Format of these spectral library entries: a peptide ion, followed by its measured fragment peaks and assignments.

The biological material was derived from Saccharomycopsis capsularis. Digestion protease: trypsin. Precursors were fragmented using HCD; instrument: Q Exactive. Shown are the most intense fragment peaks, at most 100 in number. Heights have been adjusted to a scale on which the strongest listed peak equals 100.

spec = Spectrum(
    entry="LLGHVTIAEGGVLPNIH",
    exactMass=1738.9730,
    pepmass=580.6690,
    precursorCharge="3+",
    ions=[
    (1048.568,6.7,"b11"),
    (1024.551,7.5),
    (926.481,5.6),
    (925.492,24.5),
    (829.427,7.8),
    (806.457,7.2,"y8"),
    (805.485,4.9,"b8"),
    (772.347,3.8),
    (734.457,6.0,"b7"),
    (716.446,5.9,"b7-H2O"),
    (711.324,6.0),
    (692.404,3.7,"y6"),
    (685.427,5.2),
    (682.370,8.8),
    (627.318,3.4),
    (621.379,8.5,"b6"),
    (603.357,3.8,"b6-H2O"),
    (593.339,15.2,"y5"),
    (572.347,3.8),
    (562.917,4.3),
    (535.297,4.9),
    (533.279,4.4),
    (524.268,7.5),
    (520.320,6.7,"b5"),
    (490.274,4.6),
    (480.256,53.5,"y4"),
    (462.242,3.7,"y4-H2O"),
    (446.239,3.8),
    (438.270,4.0,"int LPNI"),
    (421.254,8.2,"b4"),
    (410.274,4.3),
    (407.236,3.4,"int LGHV"),
    (393.261,4.0,"a4"),
    (383.202,6.4,"y3"),
    (381.216,3.4),
    (377.191,3.5),
    (353.734,4.5),
    (352.199,4.0),
    (333.192,17.4),
    (325.185,22.1,"int LPN"),
    (308.172,6.0,"int LGH"),
    (299.171,5.6),
    (290.162,8.1),
    (288.171,4.5),
    (284.161,3.9),
    (269.160,13.7,"y2"),
    (258.108,3.6,"int AEG"),
    (251.149,10.4,"y2-H2O"),
    (243.095,5.1),
    (240.631,6.1,"y4++"),
    (237.134,37.7),
    (228.134,4.2),
    (223.156,4.2),
    (218.149,3.7),
    (215.139,4.3),
    (214.118,9.3,"int GGV"),
    (213.160,5.0),
    (213.087,3.7),
    (212.102,31.4),
    (211.144,3.9),
    (209.139,56.8),
    (207.113,4.4),
    (201.123,16.0),
    (201.086,8.0),
    (199.180,8.9,"a2"),
    (197.128,3.7),
    (195.087,5.7),
    (187.107,4.6),
    (186.123,5.2),
    (185.165,10.7),
    (185.128,4.4),
    (185.092,4.0),
    (180.062,4.1),
    (175.119,11.7),
    (173.128,5.4),
    (173.092,7.5),
    (171.113,7.2),
    (170.060,5.1),
    (169.133,5.0),
    (169.097,3.4),
    (167.093,3.7),
    (167.055,5.5),
    (164.118,12.2),
    (159.091,32.7),
    (157.133,5.0),
    (156.077,38.1,"y1"),
    (147.112,23.1),
    (143.118,8.5),
    (141.102,5.1),
    (138.066,7.2,"y1-H2O"),
    (136.075,30.3),
    (132.081,5.8),
    (130.086,15.7),
    (130.065,5.0),
    (129.102,34.9),
    (129.066,3.5),
    (120.081,100.0),
    (110.071,98.7,"H immonium"),
    (102.055,17.5,"E immonium"),
    (101.071,4.0)
]
)
Assignment confidence: near certain

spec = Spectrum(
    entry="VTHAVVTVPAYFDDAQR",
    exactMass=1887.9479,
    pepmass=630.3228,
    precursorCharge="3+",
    ions=[
    (1082.484,31.3,"y9"),
    (985.437,31.9,"y8"),
    (914.396,50.6,"y7"),
    (807.462,13.7,"b8"),
    (790.455,13.9),
    (789.464,41.4,"b8-H2O"),
    (751.333,83.9,"y6"),
    (751.209,7.4),
    (708.398,19.1,"b7"),
    (690.391,52.9,"b7-H2O"),
    (609.328,8.2),
    (607.356,28.4,"b6"),
    (604.264,50.0,"y5"),
    (594.259,6.2),
    (591.325,24.4),
    (589.357,5.7),
    (541.748,23.7,"y9++"),
    (511.629,5.1),
    (508.286,55.8,"b5"),
    (490.254,9.2),
    (489.240,50.1,"y4"),
    (480.291,7.3,"a5"),
    (463.269,6.4),
    (451.229,6.3),
    (409.219,53.9,"b4"),
    (407.239,5.8,"int HAVV"),
    (381.225,10.3,"a4"),
    (374.214,56.5,"y3"),
    (358.198,5.5),
    (338.182,23.6,"b3"),
    (332.159,13.1,"int PAY"),
    (320.170,8.5,"b3-H2O"),
    (308.170,8.0,"int HAV"),
    (283.144,14.9),
    (282.180,7.7),
    (261.125,4.8),
    (236.320,4.8),
    (233.131,17.6),
    (209.103,16.1,"int HA"),
    (194.327,5.6),
    (187.071,6.2,"int DA"),
    (175.119,29.1,"y1"),
    (173.128,8.0,"a2"),
    (170.722,4.6),
    (169.097,84.3,"int PA"),
    (147.113,7.3),
    (141.102,71.3,"int PA-CO"),
    (136.075,100.0,"Y immonium"),
    (130.086,5.7),
    (129.102,9.3),
    (129.067,4.7),
    (120.081,41.2,"F immonium"),
    (119.049,5.8),
    (110.354,4.5),
    (110.072,23.4,"H immonium")
]
)
Assignment confidence: near certain